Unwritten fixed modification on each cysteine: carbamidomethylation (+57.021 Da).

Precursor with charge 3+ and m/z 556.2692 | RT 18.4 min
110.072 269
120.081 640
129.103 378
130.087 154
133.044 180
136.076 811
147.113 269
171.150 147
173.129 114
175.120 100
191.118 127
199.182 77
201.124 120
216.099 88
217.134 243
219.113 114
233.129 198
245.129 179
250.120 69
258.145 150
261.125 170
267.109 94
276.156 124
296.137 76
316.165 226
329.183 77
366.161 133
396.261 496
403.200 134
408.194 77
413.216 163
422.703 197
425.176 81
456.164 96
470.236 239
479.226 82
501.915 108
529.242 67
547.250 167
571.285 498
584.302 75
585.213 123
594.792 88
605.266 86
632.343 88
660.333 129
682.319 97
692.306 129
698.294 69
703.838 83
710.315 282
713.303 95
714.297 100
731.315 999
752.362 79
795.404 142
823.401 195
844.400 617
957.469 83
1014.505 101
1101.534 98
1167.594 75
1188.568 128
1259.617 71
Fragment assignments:
147.113: y1
276.156: y2
413.216: y3
470.236: y4
571.285: y5
731.315: y6
366.161: y6^2
844.400: y7
422.703: y7^2
1014.505: y9
1101.534: y10
1188.568: y11
594.792: y11^2
1259.617: y12
703.838: y13^2
752.362: y14^2
501.915: y14^3
261.125: b2
408.194: b3
479.226: b4
710.315: b7
823.401: b8
129.103: y1-18
130.087: y1-17
258.145: y2-18
713.303: y6-18
714.297: y6-17
692.306: b7-18
233.129: a2
682.319: a7
795.404: a8
191.118: internal FA-28
217.134: internal PF-28
219.113: internal FA
245.129: internal PF
267.109: internal HE
296.137: internal TGH
316.165: internal PFA
403.200: internal PFAS
425.176: internal TGHE
456.164: internal CTGH
547.250: internal PFASSG
110.072: immonium H
120.081: immonium F
133.044: immonium C(cam)
136.076: immonium Y
Proposed sequence: YPFASSGILCTGHEK, probability 99%
Mods: only the fixed ones
Molecular formula: C74H111N19O23S
Calculated monoisotopic mass: 1665.7821 Da
Explained intensity: 82%
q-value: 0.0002
Source protein: LCCL/lectin adhesive-like protein 1 (PF3D7_1407000, Q8IM24)
Precursor neutral mass: 1665.786 Da

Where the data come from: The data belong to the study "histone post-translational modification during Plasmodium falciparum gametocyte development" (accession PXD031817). The specimen is from Plasmodium falciparum 3D7. The sample: strain: 3D7; material: gametocytes; extract: acid-extracted histones, in-gel digest. The digesting enzyme was trypsin. The measurements were made on Q Exactive Plus.